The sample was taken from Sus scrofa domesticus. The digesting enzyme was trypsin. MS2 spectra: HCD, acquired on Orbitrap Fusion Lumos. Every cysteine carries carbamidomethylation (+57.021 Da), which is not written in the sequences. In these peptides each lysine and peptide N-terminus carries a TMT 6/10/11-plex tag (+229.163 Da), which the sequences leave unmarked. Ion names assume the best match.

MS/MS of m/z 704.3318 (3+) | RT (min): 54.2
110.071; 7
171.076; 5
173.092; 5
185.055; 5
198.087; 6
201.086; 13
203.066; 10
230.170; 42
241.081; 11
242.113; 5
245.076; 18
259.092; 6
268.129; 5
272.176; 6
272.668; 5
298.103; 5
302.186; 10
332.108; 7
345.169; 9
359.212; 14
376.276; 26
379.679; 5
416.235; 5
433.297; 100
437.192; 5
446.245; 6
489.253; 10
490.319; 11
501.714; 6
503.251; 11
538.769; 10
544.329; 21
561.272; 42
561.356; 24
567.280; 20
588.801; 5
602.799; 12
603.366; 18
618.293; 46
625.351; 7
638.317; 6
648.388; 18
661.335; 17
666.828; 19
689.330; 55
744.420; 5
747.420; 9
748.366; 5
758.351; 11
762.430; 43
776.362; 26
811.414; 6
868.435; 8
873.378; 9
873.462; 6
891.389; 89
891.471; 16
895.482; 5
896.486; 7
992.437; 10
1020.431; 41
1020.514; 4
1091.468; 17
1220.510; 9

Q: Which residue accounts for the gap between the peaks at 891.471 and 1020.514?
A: Observed difference: 129.043. Matching residue: glutamate (E). Residue mass: 129.043.

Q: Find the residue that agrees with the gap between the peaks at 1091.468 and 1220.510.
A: That is a gap of 129.042, so it matches glutamate (E) (residue mass 129.043).

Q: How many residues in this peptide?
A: 17 residues in total.

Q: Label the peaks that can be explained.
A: y1 376.276 | y2 433.297 | y3 561.356 | y4 648.388 | y6 762.430 | y7 891.471 | y8 1020.514 | b1 359.212 | b2 446.245 | b3 561.272 | b4 618.293 | b5 689.330 | b6 776.362 | b7 891.389 | b8 1020.431 | b9 1091.468 | b10 1220.510 | y3-NH3 544.329 | y3-NH3²⁺ 272.668 | y6-H2O 744.420 | y7-H2O 873.462 | b6-H2O 758.351 | b7-H2O 873.378 | a5 661.335 | a6 748.366 | a8 992.437 | int(EA-CO) 173.092 | int(SD-H2O) 185.055 | int(EA) 201.086 | int(SD) 203.066 | int(EE-H2O) 241.081 | int(DE) 245.076 | int(EE) 259.092 | int(SDE) 332.108 | cleaved tag 230.170

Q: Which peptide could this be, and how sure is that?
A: ESDGASDEAEEGGSQGK [0.99]

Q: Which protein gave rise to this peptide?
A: Protein phosphatase 1B (PPM1B, A0A8D0RK30), residues 380 to 396 (other genes whose proteins hold it: 1).

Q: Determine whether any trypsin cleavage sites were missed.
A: Count: 0.